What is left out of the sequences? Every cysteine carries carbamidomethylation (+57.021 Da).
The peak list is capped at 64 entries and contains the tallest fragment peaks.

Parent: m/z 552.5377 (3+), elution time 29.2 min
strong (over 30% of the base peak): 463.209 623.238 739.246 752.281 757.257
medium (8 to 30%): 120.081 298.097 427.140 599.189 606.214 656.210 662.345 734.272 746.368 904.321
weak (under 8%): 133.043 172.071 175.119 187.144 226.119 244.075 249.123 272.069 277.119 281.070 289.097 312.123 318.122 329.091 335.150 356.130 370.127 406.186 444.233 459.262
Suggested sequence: CHEGN[Deamidated]GTFECGACR 98%
Mods: deamidation on N5 | Precursor mass error: -0.6 ppm | Bond coverage: 11 of 13 | Protein match: Integrin beta-1 (ITGB1, P05556) | Protein positions: 477-490 | Observed mass: 1654.591 Da
Peak labels:
m/z 175.119: y1
m/z 335.150: y2
m/z 406.186: y3
m/z 463.209: y4
m/z 623.238: y5
m/z 312.123: y5 2+
m/z 752.281: y6
m/z 298.097: b2
m/z 427.140: b3
m/z 599.189: b5
m/z 656.210: b6
m/z 757.257: b7
m/z 904.321: b8
m/z 318.122: y2-NH3
m/z 606.214: y5-NH3
m/z 734.272: y6-H2O
m/z 739.246: b7-H2O
m/z 370.127: b7-H2O 2+
m/z 133.043: a1
m/z 249.123: internal TF
m/z 277.119: internal FE
m/z 289.097: internal CGA
m/z 120.081: Imm-F

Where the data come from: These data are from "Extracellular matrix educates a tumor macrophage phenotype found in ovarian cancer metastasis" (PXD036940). The origin of the sample is Homo sapiens. Proteolysis: trypsin. The peptides were measured on Q Exactive.